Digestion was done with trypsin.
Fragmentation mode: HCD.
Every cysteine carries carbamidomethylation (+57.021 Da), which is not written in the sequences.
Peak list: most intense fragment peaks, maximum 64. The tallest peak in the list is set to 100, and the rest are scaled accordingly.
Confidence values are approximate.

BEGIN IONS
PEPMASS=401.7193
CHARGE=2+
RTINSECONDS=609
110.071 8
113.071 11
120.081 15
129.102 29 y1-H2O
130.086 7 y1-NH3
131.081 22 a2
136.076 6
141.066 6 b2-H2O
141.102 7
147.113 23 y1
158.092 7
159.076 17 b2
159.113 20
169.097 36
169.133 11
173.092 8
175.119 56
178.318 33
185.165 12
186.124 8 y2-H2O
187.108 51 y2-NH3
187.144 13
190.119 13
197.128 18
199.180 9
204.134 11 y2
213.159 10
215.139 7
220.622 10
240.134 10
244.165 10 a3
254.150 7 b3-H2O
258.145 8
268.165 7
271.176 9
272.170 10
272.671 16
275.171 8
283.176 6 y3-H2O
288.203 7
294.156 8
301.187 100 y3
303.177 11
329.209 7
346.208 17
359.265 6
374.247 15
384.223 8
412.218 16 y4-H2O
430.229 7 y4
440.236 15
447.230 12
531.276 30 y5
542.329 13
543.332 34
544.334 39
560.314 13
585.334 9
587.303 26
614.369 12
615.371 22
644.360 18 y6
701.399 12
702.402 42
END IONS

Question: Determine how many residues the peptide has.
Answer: 8 residues.

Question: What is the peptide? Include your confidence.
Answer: GTLTEPGK
Conf.: very strong
Could also be: nothing close

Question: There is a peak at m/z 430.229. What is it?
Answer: The ion y4 gives the peak at m/z 430.229; it corresponds to the last 4 residues (EPGK), charge 1+.

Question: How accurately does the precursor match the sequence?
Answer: The theoretical m/z is 401.7189, which gives an error of +1.0 ppm.